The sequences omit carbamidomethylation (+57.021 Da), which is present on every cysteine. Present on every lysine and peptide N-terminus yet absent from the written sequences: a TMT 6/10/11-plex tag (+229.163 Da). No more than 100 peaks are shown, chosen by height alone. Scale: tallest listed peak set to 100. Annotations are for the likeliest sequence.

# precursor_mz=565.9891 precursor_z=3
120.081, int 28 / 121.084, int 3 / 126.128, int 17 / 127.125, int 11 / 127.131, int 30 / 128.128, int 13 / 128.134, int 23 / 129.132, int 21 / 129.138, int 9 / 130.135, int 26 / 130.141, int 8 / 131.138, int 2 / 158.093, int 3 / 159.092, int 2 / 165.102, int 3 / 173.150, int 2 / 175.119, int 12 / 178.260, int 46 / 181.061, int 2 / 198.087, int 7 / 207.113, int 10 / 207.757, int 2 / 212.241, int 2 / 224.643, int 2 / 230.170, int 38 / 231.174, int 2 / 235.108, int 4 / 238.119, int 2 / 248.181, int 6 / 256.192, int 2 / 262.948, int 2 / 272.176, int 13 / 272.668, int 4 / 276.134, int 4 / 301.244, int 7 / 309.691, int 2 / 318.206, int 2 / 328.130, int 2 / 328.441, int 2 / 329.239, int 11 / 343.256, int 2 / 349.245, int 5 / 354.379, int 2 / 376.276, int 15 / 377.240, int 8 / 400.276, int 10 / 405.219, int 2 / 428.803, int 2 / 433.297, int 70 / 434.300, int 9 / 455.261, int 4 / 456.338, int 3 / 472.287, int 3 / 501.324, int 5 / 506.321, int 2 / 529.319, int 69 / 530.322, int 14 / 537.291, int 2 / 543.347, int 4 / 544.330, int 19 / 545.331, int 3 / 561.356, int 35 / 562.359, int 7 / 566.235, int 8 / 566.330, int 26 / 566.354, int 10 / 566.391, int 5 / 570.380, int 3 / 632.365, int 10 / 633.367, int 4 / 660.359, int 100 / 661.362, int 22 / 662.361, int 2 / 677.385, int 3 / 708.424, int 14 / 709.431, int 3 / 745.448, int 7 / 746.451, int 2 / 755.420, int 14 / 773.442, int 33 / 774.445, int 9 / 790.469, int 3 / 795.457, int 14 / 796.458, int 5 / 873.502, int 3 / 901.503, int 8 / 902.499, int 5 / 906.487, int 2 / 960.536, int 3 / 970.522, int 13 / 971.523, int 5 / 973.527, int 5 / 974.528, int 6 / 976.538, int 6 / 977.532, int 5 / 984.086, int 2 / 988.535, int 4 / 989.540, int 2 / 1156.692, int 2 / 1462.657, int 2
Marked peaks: 376.28 (y1), 433.30 (y2), 561.36 (y3), 708.42 (y4), 795.46 (y5), 329.24 (b1), 400.28 (b2), 529.32 (b3), 660.36 (b4), 773.44 (b5), 901.50 (b6), 988.54 (b7), 543.35 (y3-H2O), 544.33 (y3-NH3), 272.67 (y3-NH3++), 906.49 (y6-NH3), 970.52 (b7-H2O), 301.24 (a1), 501.32 (a3), 632.37 (a4), 745.45 (a5), 873.50 (a6), 960.54 (a7), 207.11 (internal SF-CO), 235.11 (internal SF), 276.13 (internal FQ), 120.08 (immonium F), 230.17 (cleaved tag), 126.13 (reporter), 127.13 (reporter), 127.13 (reporter), 128.13 (reporter), 128.13 (reporter), 129.13 (reporter), 129.14 (reporter), 130.14 (reporter), 130.14 (reporter), 131.14 (reporter), 121.08 (immonium F iso1), 231.17 (cleaved tag iso1), 434.30 (y2 iso1), 530.32 (b3 iso1), 545.33 (y3-NH3 iso1), 562.36 (y3 iso1), 633.37 (a4 iso1), 661.36 (b4 iso1), 662.36 (b4 iso2), 709.43 (y4 iso1), 746.45 (a5 iso1), 774.45 (b5 iso1), 796.46 (y5 iso1), 902.50 (b6 iso1), 971.52 (b7-H2O iso1), 989.54 (b7 iso1)
Best candidate: VAEMLQSFQGK
Conf.: confident, 99%
PTMs: only the fixed ones
Calculated monoisotopic mass: 1694.9431 Da
Share of listed intensity explained: 76%
Bonds covered: 10 of 10
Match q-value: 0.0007
Source protein: NADH-ubiquinone oxidoreductase 75 kDa subunit, mitochondrial (Ndufs1, G3HDL7)
Protein positions: 326-336
Observed mass: 1694.945 Da
Order taken from the database: none

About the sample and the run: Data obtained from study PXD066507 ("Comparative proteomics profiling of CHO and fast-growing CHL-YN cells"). The specimen is from Cricetulus griseus. The sample: tmt channels: CHO-K1-IgG cells, CHL-YN-IgG cells, lung tissue (triplicates); fraction: 23. Cleavage enzyme: trypsin. Instrument used: Orbitrap Fusion Lumos. Fragmentation used: HCD.